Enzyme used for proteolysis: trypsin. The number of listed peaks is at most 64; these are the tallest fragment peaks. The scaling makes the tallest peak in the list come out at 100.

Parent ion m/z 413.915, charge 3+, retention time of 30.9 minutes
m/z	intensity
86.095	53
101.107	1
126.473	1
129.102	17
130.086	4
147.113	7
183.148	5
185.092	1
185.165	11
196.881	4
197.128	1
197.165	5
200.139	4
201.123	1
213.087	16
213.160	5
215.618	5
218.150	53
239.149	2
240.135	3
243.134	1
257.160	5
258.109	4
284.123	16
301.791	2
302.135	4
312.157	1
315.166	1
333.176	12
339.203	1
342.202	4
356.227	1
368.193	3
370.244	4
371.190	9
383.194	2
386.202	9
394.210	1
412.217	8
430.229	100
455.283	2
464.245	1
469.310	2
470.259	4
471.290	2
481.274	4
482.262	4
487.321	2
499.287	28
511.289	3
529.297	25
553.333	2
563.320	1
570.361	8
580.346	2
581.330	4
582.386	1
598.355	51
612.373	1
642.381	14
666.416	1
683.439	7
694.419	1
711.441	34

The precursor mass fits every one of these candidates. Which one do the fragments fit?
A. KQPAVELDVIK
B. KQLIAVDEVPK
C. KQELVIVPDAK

Choice C (KQELVIVPDAK). Ion types: b and y; matched: 2 for A, 3 for B and 13 for C.

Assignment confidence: high
Matched peaks: 86.095 [immonium L/I] | 101.107 [a1+] | 129.102 [y1-H2O+] | 130.086 [y1-NH3+] | 147.113 [y1+] | 185.092 [b3-NH3++] | 185.165 [int LV-CO] | 197.128 [int VP] | 200.139 [y2-H2O+] | 201.123 [y2-NH3+] | 213.087 [int PD] | 213.160 [int LV] | 215.618 [y4++] | 218.150 [y2+] | 239.149 [b2-H2O+] | 240.135 [b2-NH3+] | 243.134 [int EL] | 257.160 [b2+] | 258.109 [int QE] | 284.123 [int PDA] | 312.157 [int VPD] | 315.166 [y3-H2O+] | 333.176 [y3+] | 342.202 [int ELV] | 356.227 [b6++] | 368.193 [b3-H2O+] | 371.190 [int QEL] | 383.194 [int VPDA] | 386.202 [b3+] | 412.217 [y4-H2O+] | 430.229 [y4+] | 455.283 [int ELVI] | 470.259 [int QELV] | 471.290 [a4+] | 481.274 [b4-H2O+] | 482.262 [b4-NH3+] | 499.287 [b4+] | 511.289 [y5-H2O+] | 529.297 [y5+] | 570.361 [a5+] | 580.346 [b5-H2O+] | 581.330 [b5-NH3+] | 598.355 [b5+] | 642.381 [y6+] | 683.439 [a6+] | 711.441 [b6+]